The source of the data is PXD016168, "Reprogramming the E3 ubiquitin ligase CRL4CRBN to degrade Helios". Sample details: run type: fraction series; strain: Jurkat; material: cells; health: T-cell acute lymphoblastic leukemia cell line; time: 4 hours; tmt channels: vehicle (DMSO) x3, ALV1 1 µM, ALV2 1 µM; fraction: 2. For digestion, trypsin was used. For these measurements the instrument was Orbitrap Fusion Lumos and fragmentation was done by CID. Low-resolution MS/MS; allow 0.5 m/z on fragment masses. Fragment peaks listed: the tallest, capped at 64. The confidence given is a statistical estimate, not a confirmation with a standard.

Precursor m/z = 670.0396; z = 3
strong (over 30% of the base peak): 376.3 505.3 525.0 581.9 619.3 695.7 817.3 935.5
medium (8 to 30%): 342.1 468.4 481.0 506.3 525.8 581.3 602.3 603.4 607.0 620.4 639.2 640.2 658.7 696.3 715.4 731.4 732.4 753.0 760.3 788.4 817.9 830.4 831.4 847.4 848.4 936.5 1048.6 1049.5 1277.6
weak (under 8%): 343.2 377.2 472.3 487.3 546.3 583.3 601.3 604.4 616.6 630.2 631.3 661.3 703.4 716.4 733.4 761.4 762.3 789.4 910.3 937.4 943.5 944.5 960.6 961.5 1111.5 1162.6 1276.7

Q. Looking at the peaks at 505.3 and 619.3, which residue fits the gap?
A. The observed gap, 114.0, agrees with the residue mass of asparagine (N), 114.0.

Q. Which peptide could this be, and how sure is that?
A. (tmt)-EGDTVGFLLDLNEK(tmt) [0.99]

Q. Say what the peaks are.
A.
- y1 +K(tmt), 376.3
- y2 +E, 505.3
- y3 +N, 619.3
- y4 +L, 732.4
- y5 +D, 847.4
- y6 +L, 960.6
- y6^2, 481.0
- y9 +GFL, 1277.6
- b5, 731.4
- b6 +G, 788.4
- b7 +F, 935.5
- b7^2, 468.4
- b8 +L, 1048.6
- b8^2, 525.0
- b9^2 +L, 581.3
- b10 +D, 1276.7
- b11^2 +L, 695.7
- b13^2 +NE, 817.3
- y2-H2O, 487.3
- y3-H2O, 601.3
- y4-NH3, 715.4
- y5-NH3, 830.4
- y6-NH3, 943.5
- a5, 703.4
- b10^2 or y9^2, 639.2
- y1+i, 377.2
- y2+i, 506.3
- y4+i, 733.4
- b6+i, 789.4
- y5-NH3+i, 831.4
- y6+i, 961.5

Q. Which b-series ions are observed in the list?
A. b5, b6, b7, b8, b9, b10, b11 and b13.

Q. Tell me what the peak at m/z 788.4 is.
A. The peak at m/z 788.4 is the ion b6, which here means the first 6 residues (EGDTVG), charge 1+.

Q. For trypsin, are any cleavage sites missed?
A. There are none.

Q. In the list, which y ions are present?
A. y1, y2, y3, y4, y5, y6 and y9.